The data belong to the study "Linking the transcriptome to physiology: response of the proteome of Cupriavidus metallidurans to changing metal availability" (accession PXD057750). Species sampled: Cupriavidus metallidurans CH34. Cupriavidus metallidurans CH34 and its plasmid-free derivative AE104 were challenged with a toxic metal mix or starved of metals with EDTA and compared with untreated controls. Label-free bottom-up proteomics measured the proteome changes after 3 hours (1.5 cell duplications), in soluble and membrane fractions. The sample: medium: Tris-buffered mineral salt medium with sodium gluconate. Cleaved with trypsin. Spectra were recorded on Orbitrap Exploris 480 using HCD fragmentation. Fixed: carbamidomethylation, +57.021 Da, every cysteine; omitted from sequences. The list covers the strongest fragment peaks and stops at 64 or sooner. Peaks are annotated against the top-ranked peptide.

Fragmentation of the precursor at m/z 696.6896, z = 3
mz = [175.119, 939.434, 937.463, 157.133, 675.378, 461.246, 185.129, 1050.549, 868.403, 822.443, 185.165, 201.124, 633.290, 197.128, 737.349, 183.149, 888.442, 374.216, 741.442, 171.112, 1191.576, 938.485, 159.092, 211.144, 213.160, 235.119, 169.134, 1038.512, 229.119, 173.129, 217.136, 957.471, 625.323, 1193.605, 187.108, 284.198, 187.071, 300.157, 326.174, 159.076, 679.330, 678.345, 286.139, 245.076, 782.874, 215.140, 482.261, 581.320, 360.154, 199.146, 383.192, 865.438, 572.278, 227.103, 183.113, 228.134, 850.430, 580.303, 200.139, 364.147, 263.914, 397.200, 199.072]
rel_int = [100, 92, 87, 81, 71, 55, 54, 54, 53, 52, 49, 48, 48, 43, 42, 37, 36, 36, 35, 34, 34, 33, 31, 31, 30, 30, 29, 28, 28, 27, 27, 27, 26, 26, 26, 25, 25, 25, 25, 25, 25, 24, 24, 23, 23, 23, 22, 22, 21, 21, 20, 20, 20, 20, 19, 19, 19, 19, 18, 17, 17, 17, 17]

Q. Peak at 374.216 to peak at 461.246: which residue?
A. With a residue mass of 87.032, serine (S) matches the gap of 87.030.

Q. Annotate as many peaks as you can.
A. y1 +R 175.119; y4 +GAA 374.216; y5 +S 461.246; y7 +TL 675.378; y8 +F 822.443; y9 +D 937.463; y10 +L 1050.549; b8 737.349; b9 +M 868.403; b10 +A 939.434; b11 +V 1038.512; b20²⁺ 957.471; int. AVL 284.198; int. DFT 364.147

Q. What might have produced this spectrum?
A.
#1 GDVHGGTLMAVLDFTLSGAAR (0.99)

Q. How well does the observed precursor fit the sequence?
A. The deviation from the calculated m/z of 696.6896 is 0.0 ppm.

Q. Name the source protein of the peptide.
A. Thioesterase domain-containing protein (Rmet_0167, Q1LS23), residues 54 to 74.

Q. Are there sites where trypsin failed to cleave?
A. No missed cleavages.

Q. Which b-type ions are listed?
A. b8, b9, b10, b11 and b20.